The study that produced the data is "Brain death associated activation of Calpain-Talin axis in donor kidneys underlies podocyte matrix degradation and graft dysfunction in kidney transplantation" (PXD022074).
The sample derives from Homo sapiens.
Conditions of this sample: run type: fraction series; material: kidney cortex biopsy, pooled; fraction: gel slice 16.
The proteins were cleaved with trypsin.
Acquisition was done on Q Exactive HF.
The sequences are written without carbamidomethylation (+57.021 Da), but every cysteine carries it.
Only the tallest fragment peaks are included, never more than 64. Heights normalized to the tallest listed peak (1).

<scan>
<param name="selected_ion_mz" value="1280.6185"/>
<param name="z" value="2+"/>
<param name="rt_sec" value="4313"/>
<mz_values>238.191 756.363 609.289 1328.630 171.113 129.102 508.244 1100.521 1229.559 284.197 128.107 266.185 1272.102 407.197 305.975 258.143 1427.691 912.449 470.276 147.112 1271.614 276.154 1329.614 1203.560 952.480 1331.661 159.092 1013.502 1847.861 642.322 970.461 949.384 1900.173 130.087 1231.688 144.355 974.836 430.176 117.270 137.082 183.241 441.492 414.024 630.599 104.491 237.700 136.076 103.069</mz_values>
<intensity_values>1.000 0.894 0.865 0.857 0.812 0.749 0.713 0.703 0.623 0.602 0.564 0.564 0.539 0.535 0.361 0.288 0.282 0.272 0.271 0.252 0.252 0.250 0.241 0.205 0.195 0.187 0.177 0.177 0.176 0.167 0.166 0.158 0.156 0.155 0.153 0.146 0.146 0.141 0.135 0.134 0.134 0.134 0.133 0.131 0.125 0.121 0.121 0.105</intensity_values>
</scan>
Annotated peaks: 128.11 = a1, 129.10 = y1-H2O, 130.09 = y1-NH3, 136.08 = immonium Y, 147.11 = y1, 159.09 = immonium W, 258.14 = y2-H2O, 266.19 = b2-H2O, 276.15 = y2, 284.20 = b2, 407.20 = y3, 470.28 = b3, 508.24 = y4, 609.29 = y5, 642.32 = b5, 756.36 = y6, 912.45 = y8, 970.46 = b9, 1013.50 = y9, 1100.52 = y10, 1229.56 = y11, 1271.61 = prec-H2O 2+, 1272.10 = prec-NH3 2+, 1328.63 = y12, 1331.66 = b12, 1427.69 = y13, 1847.86 = y17
Call: [Acetyl]-IKWGDAGAEYVVESTGVFTTMEK - likely, 75%; IK[Acetyl]WGDAGAEYVVESTGVFTTMEK - unlikely, 10%
Too few site-determining ions to place the modification firmly.
From protein: Glyceraldehyde-3-phosphate dehydrogenase (GAPDH, P04406)
Protein positions: 85-107
Species: Homo sapiens
Neutral mass: 2559.222 Da